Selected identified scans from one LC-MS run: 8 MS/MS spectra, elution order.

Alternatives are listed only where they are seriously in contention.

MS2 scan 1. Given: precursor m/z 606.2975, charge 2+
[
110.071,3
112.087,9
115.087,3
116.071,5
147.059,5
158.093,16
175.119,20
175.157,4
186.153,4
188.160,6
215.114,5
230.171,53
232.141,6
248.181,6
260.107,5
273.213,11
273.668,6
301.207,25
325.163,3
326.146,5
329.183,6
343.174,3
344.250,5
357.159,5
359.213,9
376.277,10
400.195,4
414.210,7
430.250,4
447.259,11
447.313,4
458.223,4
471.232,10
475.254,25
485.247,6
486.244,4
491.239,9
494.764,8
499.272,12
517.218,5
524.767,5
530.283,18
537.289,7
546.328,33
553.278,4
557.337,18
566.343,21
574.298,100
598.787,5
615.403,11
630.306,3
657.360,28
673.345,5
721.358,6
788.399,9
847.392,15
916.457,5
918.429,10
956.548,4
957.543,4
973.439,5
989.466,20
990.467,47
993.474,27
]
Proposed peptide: [+229.1629]-AC[+71.0371]VM[+15.9949]MQGR
Confidence: 90%
Protein match: Purine nucleoside phosphorylase (PNP, P00491)
Position in protein: 77-84
Precursor neutral mass: 1210.580 Da
Explained peaks: y1 at 175.119; y2 at 232.141; y4 at 491.239; b1 at 301.207; b2 at 475.254; b4 at 721.358; y1-NH3 at 158.093; y2-NH3 at 215.114; y3-NH3 at 343.174; y6-CH4SO at 673.345; y7-CH4SO at 847.392; b4-CH4SO at 657.360; b5-CH4SO at 788.399; b6-CH4SO at 916.457; a1 at 273.213; a2 at 447.259; a3 at 546.328; precursor-CH4SO^2 at 574.298; imm. R-NH3 at 112.087; whole tag at 230.171

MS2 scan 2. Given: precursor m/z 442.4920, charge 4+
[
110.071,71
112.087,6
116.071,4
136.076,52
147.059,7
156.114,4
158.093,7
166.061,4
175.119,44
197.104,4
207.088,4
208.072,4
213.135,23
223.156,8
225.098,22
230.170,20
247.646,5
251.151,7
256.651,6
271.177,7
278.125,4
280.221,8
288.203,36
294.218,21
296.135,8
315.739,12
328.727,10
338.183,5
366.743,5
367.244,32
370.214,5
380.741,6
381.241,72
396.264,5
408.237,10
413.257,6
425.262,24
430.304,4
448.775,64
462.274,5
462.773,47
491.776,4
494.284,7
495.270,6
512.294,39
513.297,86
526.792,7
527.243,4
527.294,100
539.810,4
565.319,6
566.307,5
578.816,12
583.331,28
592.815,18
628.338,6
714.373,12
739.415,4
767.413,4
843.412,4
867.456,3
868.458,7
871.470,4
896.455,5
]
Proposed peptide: [+229.1629]-K[+229.1629]C[+71.0371]YEMASHLR
Confidence: 90%
Protein match: Profilin-1 (PFN1, P07737)
Position in protein: 127-136
Precursor neutral mass: 1765.939 Da
Explained peaks: y1 at 175.119; y2 at 288.203; y3 at 425.262; y3^2 at 213.135; y4 at 512.294; y4^2 at 256.651; y5 at 583.331; y6 at 714.373; y7 at 843.412; b1^2 at 294.218; b2^2 at 381.241; b3^2 at 462.773; b4^2 at 527.294; b5^2 at 592.815; b6^2 at 628.338; y1-NH3 at 158.093; y2-NH3 at 271.177; y3-NH3 at 408.237; y4-H2O at 494.284; y4-NH3 at 495.270; y4-H2O^2 at 247.646; y5-H2O at 565.319; y5-NH3 at 566.307; int SH-CO at 197.104; int SH-H2O at 207.088; int HL-CO at 223.156; int SH at 225.098; int HL at 251.151; int ASH-H2O at 278.125; int ASH at 296.135; int SHL at 338.183; imm. H at 110.071; imm. R-NH3 at 112.087; imm. Y at 136.076; whole tag at 230.170

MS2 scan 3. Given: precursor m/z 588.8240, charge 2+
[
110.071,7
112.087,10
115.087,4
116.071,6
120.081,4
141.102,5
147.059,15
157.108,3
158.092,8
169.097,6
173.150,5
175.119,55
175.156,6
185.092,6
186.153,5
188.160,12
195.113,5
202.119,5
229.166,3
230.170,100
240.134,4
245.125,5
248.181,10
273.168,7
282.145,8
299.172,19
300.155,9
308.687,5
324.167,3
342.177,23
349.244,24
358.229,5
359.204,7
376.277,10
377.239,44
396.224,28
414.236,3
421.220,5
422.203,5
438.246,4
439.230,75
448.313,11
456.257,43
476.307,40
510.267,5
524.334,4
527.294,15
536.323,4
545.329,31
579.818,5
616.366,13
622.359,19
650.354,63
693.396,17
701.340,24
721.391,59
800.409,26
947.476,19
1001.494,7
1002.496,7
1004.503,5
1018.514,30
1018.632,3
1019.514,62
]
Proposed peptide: [+229.1629]-FVC[+71.0371]APPSR
Confidence: 90%
Protein match: Nuclear pore membrane glycoprotein 210 (NUP210, Q8TEM1)
Position in protein: 744-751
Precursor neutral mass: 1175.633 Da
Explained peaks: y1 at 175.119; y3 at 359.204; y4 at 456.257; y5 at 527.294; y6 at 701.340; y7 at 800.409; b1 at 377.239; b2 at 476.307; b3 at 650.354; b4 at 721.391; y1-H2O at 157.108; y1-NH3 at 158.092; y2-NH3 at 245.125; y3-NH3 at 342.177; y4-H2O at 438.246; y4-NH3 at 439.230; y5-NH3 at 510.267; a1 at 349.244; a2 at 448.313; a3 at 622.359; a4 at 693.396; precursor-H2O^2 at 579.818; int AP-CO at 141.102; int AP at 169.097; int PS at 185.092; int PP at 195.113; int PPS at 282.145; imm. R-NH3 at 112.087; imm. F at 120.081; whole tag at 230.170

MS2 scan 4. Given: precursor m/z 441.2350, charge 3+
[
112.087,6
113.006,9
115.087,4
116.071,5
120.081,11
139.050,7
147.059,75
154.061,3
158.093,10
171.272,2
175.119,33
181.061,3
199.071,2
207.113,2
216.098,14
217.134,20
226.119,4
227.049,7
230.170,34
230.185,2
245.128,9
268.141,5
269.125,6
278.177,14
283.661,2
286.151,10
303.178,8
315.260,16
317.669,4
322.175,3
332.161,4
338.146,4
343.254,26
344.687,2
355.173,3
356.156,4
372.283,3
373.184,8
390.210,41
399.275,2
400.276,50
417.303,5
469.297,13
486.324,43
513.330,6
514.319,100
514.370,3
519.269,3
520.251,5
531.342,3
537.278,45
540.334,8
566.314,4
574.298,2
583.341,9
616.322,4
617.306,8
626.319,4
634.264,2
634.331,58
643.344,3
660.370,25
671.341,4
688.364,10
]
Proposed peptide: [+229.1629]-IGNC[+71.0371]PFSQR
Confidence: 90%
Precursor neutral mass: 1320.683 Da
Explained peaks: y1 at 175.119; y2 at 303.178; y3 at 390.210; y4 at 537.278; y5 at 634.331; y5^2 at 317.669; b1 at 343.254; b2 at 400.276; b3 at 514.319; b4 at 688.364; y1-NH3 at 158.093; y2-NH3 at 286.151; y3-NH3 at 373.184; y4-H2O at 519.269; y4-NH3 at 520.251; y5-H2O at 616.322; y5-NH3 at 617.306; b4-NH3 at 671.341; a1 at 315.260; a2 at 372.283; a3 at 486.324; a4 at 660.370; int SQ at 216.098; int PF-CO at 217.134; int PF at 245.128; int PFS at 332.161; imm. R-NH3 at 112.087; imm. F at 120.081; whole tag at 230.170

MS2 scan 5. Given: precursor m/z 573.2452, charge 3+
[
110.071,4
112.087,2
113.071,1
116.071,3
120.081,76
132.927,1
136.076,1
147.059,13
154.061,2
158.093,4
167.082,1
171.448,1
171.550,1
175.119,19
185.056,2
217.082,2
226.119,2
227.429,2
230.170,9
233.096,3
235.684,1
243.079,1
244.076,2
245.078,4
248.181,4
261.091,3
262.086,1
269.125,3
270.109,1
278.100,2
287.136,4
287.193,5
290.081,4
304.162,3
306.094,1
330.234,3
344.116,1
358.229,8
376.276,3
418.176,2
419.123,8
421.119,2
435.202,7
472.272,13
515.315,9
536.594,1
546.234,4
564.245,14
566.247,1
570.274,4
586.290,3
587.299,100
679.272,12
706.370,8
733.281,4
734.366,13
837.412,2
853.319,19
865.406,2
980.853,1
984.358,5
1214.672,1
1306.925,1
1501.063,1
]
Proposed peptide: [+229.1629]-GANDFMC[+71.0371]DEMER
Confidence: 90%
Protein match: T-complex protein 1 subunit alpha (TCP1, P17987)
Position in protein: 379-390
Precursor neutral mass: 1716.714 Da
Explained peaks: y1 at 175.119; y2 at 304.162; y3 at 435.202; y4 at 564.245; y5 at 679.272; y6 at 853.319; y7 at 984.358; b1 at 287.193; b2 at 358.229; b3 at 472.272; b4 at 587.299; b5 at 734.366; b6 at 865.406; y1-NH3 at 158.093; y2-NH3 at 287.136; y3-NH3 at 418.176; y4-H2O at 546.234; b4-NH3 at 570.274; a2 at 330.234; a5 at 706.370; a6 at 837.412; int DE-CO at 217.082; int EM-CO at 233.096; int EM-H2O at 243.079; int DE at 245.078; int EM at 261.091; int C[+71.0371]D-CO at 262.086; int MC[+71.0371]-CO at 278.100; int C[+71.0371]D at 290.081; int MC[+71.0371] at 306.094; int C[+71.0371]DE at 419.123; int MC[+71.0371]D at 421.119; imm. R-NH3 at 112.087; imm. F at 120.081; whole tag at 230.170

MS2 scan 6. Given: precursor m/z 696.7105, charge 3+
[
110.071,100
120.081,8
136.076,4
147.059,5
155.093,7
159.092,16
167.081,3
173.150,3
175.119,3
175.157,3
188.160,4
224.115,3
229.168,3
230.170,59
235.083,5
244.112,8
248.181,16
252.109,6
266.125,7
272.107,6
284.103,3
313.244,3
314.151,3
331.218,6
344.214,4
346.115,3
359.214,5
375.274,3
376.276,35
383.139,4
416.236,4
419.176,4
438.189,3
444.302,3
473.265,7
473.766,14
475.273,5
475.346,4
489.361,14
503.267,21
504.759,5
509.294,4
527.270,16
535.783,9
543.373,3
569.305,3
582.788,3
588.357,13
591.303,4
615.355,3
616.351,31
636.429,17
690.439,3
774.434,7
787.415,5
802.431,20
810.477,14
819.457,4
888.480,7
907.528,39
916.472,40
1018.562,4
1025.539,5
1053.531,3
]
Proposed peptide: [+229.1629]-EGSIWNHQPC[+71.0371]FLK[+229.1629]
Confidence: 90%
Protein match: Vesicular integral-membrane protein VIP36 (LMAN2, Q12907)
Position in protein: 98-110
Precursor neutral mass: 2087.110 Da
Explained peaks: y1 at 376.276; y2 at 489.361; y3 at 636.429; y4 at 810.477; y5 at 907.528; b1 at 359.214; b2 at 416.236; b3 at 503.267; b4 at 616.351; b5 at 802.431; b6 at 916.472; b7 at 1053.531; b7^2 at 527.270; b8^2 at 591.303; y6-NH3 at 1018.562; b8-NH3^2 at 582.788; a1 at 331.218; a3 at 475.273; a4 at 588.357; a5 at 774.434; a6 at 888.480; a7 at 1025.539; int NH-CO at 224.115; int PC[+71.0371]-CO at 244.112; int NH at 252.109; int HQ at 266.125; int PC[+71.0371] at 272.107; int PC[+71.0371]F at 419.176; int WNH at 438.189; imm. H at 110.071; imm. F at 120.081; imm. W at 159.092; whole tag at 230.170

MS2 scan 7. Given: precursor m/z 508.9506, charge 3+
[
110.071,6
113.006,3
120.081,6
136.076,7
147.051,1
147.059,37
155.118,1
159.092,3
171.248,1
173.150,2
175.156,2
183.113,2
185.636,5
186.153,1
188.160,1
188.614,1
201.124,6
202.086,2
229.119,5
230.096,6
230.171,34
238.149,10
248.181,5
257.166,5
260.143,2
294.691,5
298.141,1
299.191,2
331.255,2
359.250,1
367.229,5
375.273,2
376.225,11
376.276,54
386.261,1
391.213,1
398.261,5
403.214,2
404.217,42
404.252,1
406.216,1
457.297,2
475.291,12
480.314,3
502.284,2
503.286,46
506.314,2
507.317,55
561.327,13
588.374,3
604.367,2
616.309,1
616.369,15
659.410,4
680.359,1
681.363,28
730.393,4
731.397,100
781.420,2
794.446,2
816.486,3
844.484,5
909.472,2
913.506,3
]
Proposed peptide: [+229.1629]-C[+71.0371]VIDIC[+71.0371]MK[+229.1629]
Confidence: 90%
Protein match: Eukaryotic translation initiation factor 3 subunit D (EIF3D, O15371)
Position in protein: 493-500
Precursor neutral mass: 1523.830 Da
Explained peaks: y1 at 376.276; y2 at 507.317; y3 at 681.363; y4 at 794.446; y5 at 909.472; b1 at 404.217; b2 at 503.286; b3 at 616.369; b4 at 731.397; b5 at 844.484; y1-NH3 at 359.250; a1 at 376.225; a2 at 475.291; a3 at 588.374; a5 at 816.486; int ID-CO at 201.124; int ID at 229.119; whole tag at 230.171

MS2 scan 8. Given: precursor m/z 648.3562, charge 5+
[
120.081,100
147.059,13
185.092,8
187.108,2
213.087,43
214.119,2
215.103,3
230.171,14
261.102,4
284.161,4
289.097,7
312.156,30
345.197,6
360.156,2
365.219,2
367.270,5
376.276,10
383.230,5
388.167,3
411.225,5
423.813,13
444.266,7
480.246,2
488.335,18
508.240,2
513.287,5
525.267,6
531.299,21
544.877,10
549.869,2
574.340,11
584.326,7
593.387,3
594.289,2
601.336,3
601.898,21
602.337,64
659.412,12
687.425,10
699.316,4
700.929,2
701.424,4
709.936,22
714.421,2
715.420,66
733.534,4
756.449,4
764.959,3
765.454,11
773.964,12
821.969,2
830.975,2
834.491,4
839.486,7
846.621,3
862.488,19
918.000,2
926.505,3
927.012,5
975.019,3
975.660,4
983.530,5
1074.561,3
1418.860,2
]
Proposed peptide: [+229.1629]-DVSALFPDVVNC[+71.0371]MQTDNLELK[+229.1629]K[+229.1629]
Confidence: 90%
Protein match: AP-1 complex subunit beta-1 (AP1B1, Q10567)
Position in protein: 46-67
Precursor neutral mass: 3236.745 Da
Explained peaks: y1 at 376.276; y2 at 733.534; y2^2 at 367.270; y3 at 846.621; y3^2 at 423.813; y4 at 975.660; y4^2 at 488.335; y5^2 at 544.877; y6^2 at 601.898; y7^2 at 659.412; y8 at 1418.860; y8^2 at 709.936; y9^2 at 773.964; y10^2 at 839.486; y11^2 at 926.505; y12^2 at 983.530; b1 at 345.197; b2 at 444.266; b3 at 531.299; b4 at 602.337; b5 at 715.420; b6 at 862.488; b8 at 1074.561; y6-NH3^2 at 593.387; y8-H2O^2 at 700.929; y8-NH3^2 at 701.424; y9-H2O^2 at 764.959; y9-NH3^2 at 765.454; y10-NH3^2 at 830.975; y11-NH3^2 at 918.000; y12-NH3^2 at 975.019; b3-H2O at 513.287; b4-H2O at 584.326; a4 at 574.340; a5 at 687.425; a6 at 834.491; int PD-CO at 185.092; int VS at 187.108; int PD at 213.087; int VN at 214.119; int DV at 215.103; int NC[+71.0371]-CO at 261.102; int NC[+71.0371] at 289.097; int PDV at 312.156; int FPD at 360.156; int VNC[+71.0371] at 388.167; int PDVV at 411.225; int PDVVN at 525.267; int PDVVNC[+71.0371] at 699.316; imm. F at 120.081; whole tag at 230.171; y11^2 M+1 at 927.012

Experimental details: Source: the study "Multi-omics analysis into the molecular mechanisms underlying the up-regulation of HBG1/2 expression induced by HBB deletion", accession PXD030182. The sample was prepared from Homo sapiens. Recorded for this sample: strain: HUDEP2; material: cells; mixed conditions: wild type and HBB knockout. The sample was digested using trypsin. MS2 spectra: HCD, acquired on LTQ Orbitrap.